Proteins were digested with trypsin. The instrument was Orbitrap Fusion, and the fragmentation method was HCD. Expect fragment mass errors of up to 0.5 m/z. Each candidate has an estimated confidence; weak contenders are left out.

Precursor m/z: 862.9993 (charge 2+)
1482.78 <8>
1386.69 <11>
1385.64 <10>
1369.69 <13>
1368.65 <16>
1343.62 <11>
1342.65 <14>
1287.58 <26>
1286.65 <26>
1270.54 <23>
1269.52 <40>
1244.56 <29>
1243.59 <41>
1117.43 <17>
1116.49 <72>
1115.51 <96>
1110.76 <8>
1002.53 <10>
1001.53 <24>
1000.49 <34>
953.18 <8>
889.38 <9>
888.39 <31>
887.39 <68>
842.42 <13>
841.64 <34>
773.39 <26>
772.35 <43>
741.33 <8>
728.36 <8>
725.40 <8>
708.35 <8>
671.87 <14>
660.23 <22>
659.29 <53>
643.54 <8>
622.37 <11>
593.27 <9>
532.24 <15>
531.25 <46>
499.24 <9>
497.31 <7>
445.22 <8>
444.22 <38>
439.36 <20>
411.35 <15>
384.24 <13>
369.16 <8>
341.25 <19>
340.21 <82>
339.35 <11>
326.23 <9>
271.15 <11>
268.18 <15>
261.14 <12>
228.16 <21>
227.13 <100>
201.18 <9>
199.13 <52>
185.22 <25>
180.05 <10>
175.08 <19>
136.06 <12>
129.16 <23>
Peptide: LLLVK(+43.01)DIDIQSPTAR
Estimated probability: 0.70
Alternatives: LLIVK(+43.01)DIDIQSPTAR (0.20)
Mass alone cannot separate the I and L versions.
Assignments (first sequence):
175.08  y(1)
444.22  y(4)
531.25  y(5)
659.29  y(6)
772.35  y(7)
887.39  y(8)
1000.49  y(9)
1115.51  y(10)
1286.65  y(11)
1385.64  y(12)
227.13  b(2)
340.21  b(3)
439.36  b(4)
725.40  b(6)
1368.65  y(12)-NH3
593.27  b(5)-NH3
708.35  b(6)-NH3
199.13  a(2)
445.22  y(4) M+1
532.24  y(5) M+1
660.23  y(6) M+1
773.39  y(7) M+1
888.39  y(8) M+1
1001.53  y(9) M+1
1116.49  y(10) M+1
1369.69  y(12)-NH3 M+1
1386.69  y(12) M+1